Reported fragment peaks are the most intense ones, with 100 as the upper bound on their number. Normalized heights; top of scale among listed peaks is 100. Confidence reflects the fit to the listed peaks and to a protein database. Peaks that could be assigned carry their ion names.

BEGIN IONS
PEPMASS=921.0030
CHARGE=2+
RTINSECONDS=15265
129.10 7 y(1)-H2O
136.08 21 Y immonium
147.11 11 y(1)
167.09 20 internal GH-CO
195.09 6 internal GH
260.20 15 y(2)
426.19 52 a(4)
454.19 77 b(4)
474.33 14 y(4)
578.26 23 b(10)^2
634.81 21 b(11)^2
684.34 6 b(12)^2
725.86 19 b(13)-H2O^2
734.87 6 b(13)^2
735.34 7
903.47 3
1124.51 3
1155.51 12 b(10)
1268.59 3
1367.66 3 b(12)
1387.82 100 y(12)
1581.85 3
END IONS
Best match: MQGHPDVINYLVTLLK
Estimated confidence: 90%
Modified residues: none
Chemical formula: C84H137N21O23S
Theoretical neutral mass: 1839.9917 Da
Backbone bonds with an ion: 7 of 15
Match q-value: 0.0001
Precursor neutral mass: 1839.991 Da
Residues whose order the peaks leave open: M1-H4, P5-Y10

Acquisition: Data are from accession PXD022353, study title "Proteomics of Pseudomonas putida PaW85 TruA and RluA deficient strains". Organism(s): Pseudomonas putida KT2440. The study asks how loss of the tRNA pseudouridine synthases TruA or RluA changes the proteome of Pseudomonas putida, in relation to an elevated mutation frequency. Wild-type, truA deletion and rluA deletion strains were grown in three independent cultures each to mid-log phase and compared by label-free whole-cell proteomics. The sample: strain: PaW85 (KT2440 isogenic); material: whole cells; genotype: rluA deletion; medium: M9 glucose + casamino acids; time: mid-log phase. Digestion enzyme: trypsin. Mass spectrometer: LTQ Orbitrap XL.